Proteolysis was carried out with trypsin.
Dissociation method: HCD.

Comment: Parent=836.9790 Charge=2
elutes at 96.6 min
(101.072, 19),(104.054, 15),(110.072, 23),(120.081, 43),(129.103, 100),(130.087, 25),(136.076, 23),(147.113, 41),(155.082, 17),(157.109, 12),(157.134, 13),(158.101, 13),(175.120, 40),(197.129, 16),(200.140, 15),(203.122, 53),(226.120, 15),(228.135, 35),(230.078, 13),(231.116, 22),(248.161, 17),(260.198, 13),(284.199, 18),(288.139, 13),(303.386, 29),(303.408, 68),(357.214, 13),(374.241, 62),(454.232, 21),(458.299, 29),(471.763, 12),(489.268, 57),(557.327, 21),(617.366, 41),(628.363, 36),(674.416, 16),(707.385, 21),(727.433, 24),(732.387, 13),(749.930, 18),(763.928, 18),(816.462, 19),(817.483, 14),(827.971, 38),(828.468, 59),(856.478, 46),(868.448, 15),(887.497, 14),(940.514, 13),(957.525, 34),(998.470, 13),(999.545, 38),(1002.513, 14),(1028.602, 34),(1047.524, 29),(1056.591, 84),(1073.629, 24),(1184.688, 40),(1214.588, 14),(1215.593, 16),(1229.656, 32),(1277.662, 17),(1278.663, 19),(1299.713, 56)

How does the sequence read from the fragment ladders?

Taking the precursor at m/z 836.9790 with its charge of 2+, we get a neutral mass of 1671.943 Da.

Beginning at water plus a proton (19.018), read the y ions from the C-terminus:
y1 147.113: +128.095 = K
y2 260.198: +113.085 = L/I
y3 374.241: +114.043 = N
y4 489.268: +115.027 = D
y5 617.366: +128.098 = K
y7 817.483: +200.117 = a gap (could be L/I + S, or T + V, in either order)
Step from the final y ion to the whole peptide (MH+): 855.47 = a stretch that the mass alone does not identify

Reading from the N-terminal end, the b series starts at a proton (1.007):
b ion 557.327: +556.320 = a stretch that the mass alone does not identify
b ion 628.363: +71.036 = A
b ion 727.433: +99.070 = V
b ion 856.478: +129.045 = E
b ion 957.525: +101.047 = T
b ion 1056.591: +99.066 = V
b ion 1184.688: +128.097 = K
b ion 1299.713: +115.025 = D
Spacing between the final b ion and MH+ minus water: 355.23 = a stretch that the mass alone does not identify

That gives <gap 556.320>AVETVKDNLK; these steps do not settle the rest. L stands for leucine or isoleucine, which have the same mass.

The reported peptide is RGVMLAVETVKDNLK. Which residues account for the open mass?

RGVML weighs 556.316, for the gap of 556.320.
The peptide's calculated mass is 1671.934 Da.

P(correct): 0.99
Interpreted peaks: [(104.05, "immonium M"), (129.10, "y1-H2O"), (130.09, "y1-NH3"), (147.11, "y1"), (200.14, "int(NL-CO)"), (203.12, "int(VM-CO)"), (228.14, "int(NL)"), (230.08, "int(DN)"), (231.12, "int(VM)"), (260.20, "y2"), (284.20, "int(LAV)"), (288.14, "int(GVM)"), (357.21, "y3-NH3"), (374.24, "y3"), (489.27, "y4"), (557.33, "b5"), (617.37, "y5"), (628.36, "b6"), (707.39, "b13^2"), (727.43, "b7"), (749.93, "y14-H2O^2"), (763.93, "b14^2"), (817.48, "y7"), (827.97, "precursor-H2O^2"), (828.47, "precursor-NH3^2"), (856.48, "b8"), (957.53, "b9"), (1028.60, "a10"), (1056.59, "b10"), (1184.69, "b11"), (1299.71, "b12")]